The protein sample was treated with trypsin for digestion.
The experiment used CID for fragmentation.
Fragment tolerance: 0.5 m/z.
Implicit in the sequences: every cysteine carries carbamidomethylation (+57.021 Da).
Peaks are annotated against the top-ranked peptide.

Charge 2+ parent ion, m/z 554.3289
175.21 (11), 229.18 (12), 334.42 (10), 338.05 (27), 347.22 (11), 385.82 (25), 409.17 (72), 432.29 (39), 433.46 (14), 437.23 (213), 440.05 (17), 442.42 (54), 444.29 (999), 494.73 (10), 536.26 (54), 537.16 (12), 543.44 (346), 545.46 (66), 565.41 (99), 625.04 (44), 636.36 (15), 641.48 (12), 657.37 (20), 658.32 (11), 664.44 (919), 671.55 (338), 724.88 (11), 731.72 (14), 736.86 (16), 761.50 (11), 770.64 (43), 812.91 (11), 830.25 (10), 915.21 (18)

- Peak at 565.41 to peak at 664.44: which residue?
  Observed difference: 99.03. Matching residue: valine (V). Residue mass: 99.07.

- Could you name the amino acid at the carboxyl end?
  Arginine, written R.

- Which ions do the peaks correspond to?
  338.05,b3
385.82,y7++
409.17,a4
437.23,b4
442.42,y8++
444.29,y4
543.44,y5
545.46,precursor-H2O++
565.41,b5
664.44,b6
671.55,y6
770.64,y7

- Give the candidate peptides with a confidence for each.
  [-17.0265]-QLLVQVPTAR, probability 0.99